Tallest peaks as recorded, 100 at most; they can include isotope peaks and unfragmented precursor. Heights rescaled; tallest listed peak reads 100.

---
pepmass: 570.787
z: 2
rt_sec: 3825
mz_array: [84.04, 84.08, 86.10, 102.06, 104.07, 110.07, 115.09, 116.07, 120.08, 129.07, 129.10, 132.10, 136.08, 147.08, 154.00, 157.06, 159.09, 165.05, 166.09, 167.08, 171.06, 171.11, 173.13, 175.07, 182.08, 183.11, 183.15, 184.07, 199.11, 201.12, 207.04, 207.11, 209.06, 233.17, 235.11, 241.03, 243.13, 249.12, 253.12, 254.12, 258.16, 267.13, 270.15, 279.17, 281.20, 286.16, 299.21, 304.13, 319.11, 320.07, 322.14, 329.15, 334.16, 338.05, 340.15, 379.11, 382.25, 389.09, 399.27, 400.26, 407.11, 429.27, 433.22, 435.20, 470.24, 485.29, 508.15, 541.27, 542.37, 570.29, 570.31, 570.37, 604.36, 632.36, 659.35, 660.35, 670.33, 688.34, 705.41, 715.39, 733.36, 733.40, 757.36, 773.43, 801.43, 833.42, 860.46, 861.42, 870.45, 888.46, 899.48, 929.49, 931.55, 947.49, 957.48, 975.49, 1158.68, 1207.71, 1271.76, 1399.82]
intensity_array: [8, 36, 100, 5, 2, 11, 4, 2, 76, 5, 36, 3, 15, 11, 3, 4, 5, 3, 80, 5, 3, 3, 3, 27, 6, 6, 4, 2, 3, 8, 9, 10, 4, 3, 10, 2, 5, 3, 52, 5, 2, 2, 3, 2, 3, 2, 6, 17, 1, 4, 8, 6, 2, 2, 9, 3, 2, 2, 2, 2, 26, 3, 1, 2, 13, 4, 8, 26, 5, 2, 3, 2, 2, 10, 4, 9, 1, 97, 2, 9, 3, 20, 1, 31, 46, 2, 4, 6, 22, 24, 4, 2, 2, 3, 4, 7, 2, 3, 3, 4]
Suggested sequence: RTPDAFISSF - 99%
Elemental formula: C52H77N13O16
Calculated monoisotopic mass: 1139.5611 Da
Intensity explained: 64%
Backbone bonds with an ion: 7 of 9
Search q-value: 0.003
Organism: Homo sapiens
Order taken from the database: R1-T2, P3-D4
Annotated peaks: imm(L/I) at 86.10 | imm(F) at 120.08 | int(SS-CO) at 147.08 | int(SS-H2O) at 157.06 | y1+ at 166.09 | int(TP-CO) at 171.11 | int(IS-CO) at 173.13 | int(SS) at 175.07 | int(IS-H2O) at 183.11 | int(TP) at 199.11 | int(IS) at 201.12 | y2-H2O+ at 235.11 | y2+ at 253.12 | y2+ isotope at 254.12 | b2+ at 258.16 | y3-H2O+ at 322.14 | y3+ at 340.15 | b4+ at 470.24 | b5+ at 541.27 | a6+ at 660.35 | b6-H2O+ at 670.33 | b6+ at 688.34 | a7+ at 773.43 | b7+ at 801.43 | a8+ at 860.46 | b8-H2O+ at 870.45 | b8+ at 888.46 | a9+ at 947.49 | b9-H2O+ at 957.48 | b9+ at 975.49

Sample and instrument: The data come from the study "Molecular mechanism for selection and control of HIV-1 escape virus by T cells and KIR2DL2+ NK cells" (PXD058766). Organisms in this study: Homo sapiens and Human immunodeficiency virus 1. Recorded for this sample: strain: CD4.221-C*12:02; material: B lymphoblastoid cells; treatment: HIV-1 NL4-3 PolV472A infection; genotype: virus Pol V472A mutant; time: 3 days post infection; extract: HLA class I peptides (W6/32 immunoprecipitation); fraction: even fraction pool. Keep in mind that nobody digested this sample with a protease before measuring it. Spectrometer: Q Exactive HF.